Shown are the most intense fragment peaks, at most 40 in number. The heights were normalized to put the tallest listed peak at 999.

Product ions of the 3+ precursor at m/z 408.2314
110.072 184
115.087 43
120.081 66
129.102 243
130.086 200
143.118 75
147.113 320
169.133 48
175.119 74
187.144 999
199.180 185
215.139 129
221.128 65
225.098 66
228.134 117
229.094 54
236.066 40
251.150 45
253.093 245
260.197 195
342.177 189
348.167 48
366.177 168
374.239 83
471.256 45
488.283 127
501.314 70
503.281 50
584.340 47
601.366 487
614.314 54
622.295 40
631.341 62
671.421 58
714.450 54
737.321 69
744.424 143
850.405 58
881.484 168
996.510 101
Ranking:
1) LIDHLQNELK - confident
Mods: none
Molecular formula: C54H91N15O17
Theoretical neutral mass: 1221.6717 Da
Precursor error: +0.5 ppm
Bond coverage: 7 of 9
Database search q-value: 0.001
Stretches of unproven order: N7-E8
Peaks accounted for: 147.113 is y1, 260.197 is y2, 503.281 is y4, 631.341 is y5, 744.424 is y6, 881.484 is y7, 996.510 is y8, 129.102 is y1-H2O, 130.086 is y1-NH3, 614.314 is y5-NH3, 199.180 is a2, 366.177 is IDH internal, 110.072 is imm(H)

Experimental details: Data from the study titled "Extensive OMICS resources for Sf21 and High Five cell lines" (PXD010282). Organisms in this study: Spodoptera frugiperda and Trichoplusia ni. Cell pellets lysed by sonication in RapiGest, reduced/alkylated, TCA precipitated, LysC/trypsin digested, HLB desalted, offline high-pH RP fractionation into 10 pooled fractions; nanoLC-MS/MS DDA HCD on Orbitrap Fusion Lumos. Sample details: strain: Sf21; material: cells; extract: tryptic peptides, high pH reversed-phase prefractionated; method: MaxQuant Andromeda peak list, HCD FTMS. Proteins were digested with trypsin. Fragment peaks have been charge-reduced to 1+ wherever their charge could be determined.